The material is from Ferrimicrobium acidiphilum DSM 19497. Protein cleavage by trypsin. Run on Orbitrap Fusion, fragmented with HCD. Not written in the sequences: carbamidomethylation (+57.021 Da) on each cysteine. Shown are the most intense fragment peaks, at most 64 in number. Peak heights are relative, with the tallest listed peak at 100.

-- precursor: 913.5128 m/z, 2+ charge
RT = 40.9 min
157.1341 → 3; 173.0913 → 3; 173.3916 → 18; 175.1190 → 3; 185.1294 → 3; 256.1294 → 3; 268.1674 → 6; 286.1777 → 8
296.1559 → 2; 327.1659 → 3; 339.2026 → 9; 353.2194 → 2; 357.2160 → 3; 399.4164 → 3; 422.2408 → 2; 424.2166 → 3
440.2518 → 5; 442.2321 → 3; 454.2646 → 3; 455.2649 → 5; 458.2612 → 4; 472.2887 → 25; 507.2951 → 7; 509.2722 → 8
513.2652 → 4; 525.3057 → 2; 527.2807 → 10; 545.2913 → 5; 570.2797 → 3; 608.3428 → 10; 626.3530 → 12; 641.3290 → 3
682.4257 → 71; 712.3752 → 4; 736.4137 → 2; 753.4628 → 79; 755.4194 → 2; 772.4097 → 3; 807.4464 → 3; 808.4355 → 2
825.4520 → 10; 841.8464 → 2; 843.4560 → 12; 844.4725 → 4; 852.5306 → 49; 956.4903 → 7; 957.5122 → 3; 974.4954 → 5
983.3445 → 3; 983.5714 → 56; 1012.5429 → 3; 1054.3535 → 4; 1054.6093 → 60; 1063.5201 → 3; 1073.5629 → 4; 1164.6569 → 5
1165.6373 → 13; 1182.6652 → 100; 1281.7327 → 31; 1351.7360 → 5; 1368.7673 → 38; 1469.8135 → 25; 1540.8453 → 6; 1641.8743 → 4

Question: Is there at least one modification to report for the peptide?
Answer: No reportable modification.

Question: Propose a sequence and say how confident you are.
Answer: ALTATSVQAMVAPLPLSR 0.99

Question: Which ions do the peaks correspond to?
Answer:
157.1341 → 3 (a2); 173.0913 → 3 (TA internal); 173.3916 → 18 (n/a); 175.1190 → 3 (y1); 185.1294 → 3 (b2); 256.1294 → 3 (n/a); 268.1674 → 6 (b3-H2O); 286.1777 → 8 (b3)
296.1559 → 2 (n/a); 327.1659 → 3 (n/a); 339.2026 → 9 (b4-H2O); 353.2194 → 2 (n/a); 357.2160 → 3 (b4); 399.4164 → 3 (n/a); 422.2408 → 2 (n/a); 424.2166 → 3 (n/a)
440.2518 → 5 (b5-H2O); 442.2321 → 3 (n/a); 454.2646 → 3 (n/a); 455.2649 → 5 (y4-NH3); 458.2612 → 4 (b5); 472.2887 → 25 (y4); 507.2951 → 7 (n/a); 509.2722 → 8 (n/a)
513.2652 → 4 (n/a); 525.3057 → 2 (n/a); 527.2807 → 10 (b6-H2O); 545.2913 → 5 (b6); 570.2797 → 3 (n/a); 608.3428 → 10 (n/a); 626.3530 → 12 (b7-H2O); 641.3290 → 3 (n/a)
682.4257 → 71 (y6); 712.3752 → 4 (n/a); 736.4137 → 2 (n/a); 753.4628 → 79 (y7); 755.4194 → 2 (n/a); 772.4097 → 3 (n/a); 807.4464 → 3 (n/a); 808.4355 → 2 (n/a)
825.4520 → 10 (b9-H2O); 841.8464 → 2 (n/a); 843.4560 → 12 (b9); 844.4725 → 4 (n/a); 852.5306 → 49 (y8); 956.4903 → 7 (b10-H2O); 957.5122 → 3 (n/a); 974.4954 → 5 (b10)
983.3445 → 3 (n/a); 983.5714 → 56 (y9); 1012.5429 → 3 (n/a); 1054.3535 → 4 (n/a); 1054.6093 → 60 (y10); 1063.5201 → 3 (n/a); 1073.5629 → 4 (b11); 1164.6569 → 5 (y11-H2O)
1165.6373 → 13 (y11-NH3); 1182.6652 → 100 (y11); 1281.7327 → 31 (y12); 1351.7360 → 5 (y13-NH3); 1368.7673 → 38 (y13); 1469.8135 → 25 (y14); 1540.8453 → 6 (y15); 1641.8743 → 4 (n/a)

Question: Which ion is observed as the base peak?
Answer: mz=1182.6652; ion=y11; description=the last 11 residues (QAMVAPLPLSR), charge 1+

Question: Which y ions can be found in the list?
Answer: y1, y4, y6, y7, y8, y9, y10, y11, y12, y13, y14 and y15.

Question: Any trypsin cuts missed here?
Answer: It has none.